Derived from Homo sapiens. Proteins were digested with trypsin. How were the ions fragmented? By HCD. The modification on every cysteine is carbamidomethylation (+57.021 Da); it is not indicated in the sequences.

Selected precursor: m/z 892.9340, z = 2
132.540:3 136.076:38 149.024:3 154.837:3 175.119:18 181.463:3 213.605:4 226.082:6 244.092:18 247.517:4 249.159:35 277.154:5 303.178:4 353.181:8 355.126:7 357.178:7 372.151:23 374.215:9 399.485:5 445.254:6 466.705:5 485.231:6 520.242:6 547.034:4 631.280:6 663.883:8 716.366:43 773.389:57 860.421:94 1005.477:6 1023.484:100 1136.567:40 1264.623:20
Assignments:
mz,ion
175.119,y1 +R
303.178,y2 +Q
374.215,y3 +A
445.254,y4 +A
716.366,y7 +PSS
773.389,y8 +G
860.421,y9 +S
1023.484,y10 +Y
1136.567,y11 +L
1264.623,y12 +Q
277.154,b2 +YL
520.242,b4 +NE
1005.477,y10-H2O
249.159,a2
226.082,int NE-H2O
244.092,int NE
357.178,int LNE
372.151,int NEQ
485.231,int LNEQ
136.076,imm Y
Peptide: YLNEQLYSGPSSAAQR isolated at M+1
Confidence: 90%
Chemical formula: C77H118N22O27 | Calculated monoisotopic mass: 1782.8537 Da | Matched intensity: 90% | Cleavages seen: 11 of 15 | Neutral mass: 1783.853 Da (M+1 peak) | Order not fixed by the main ion series: Y1-L2, N3-E4, P10-S12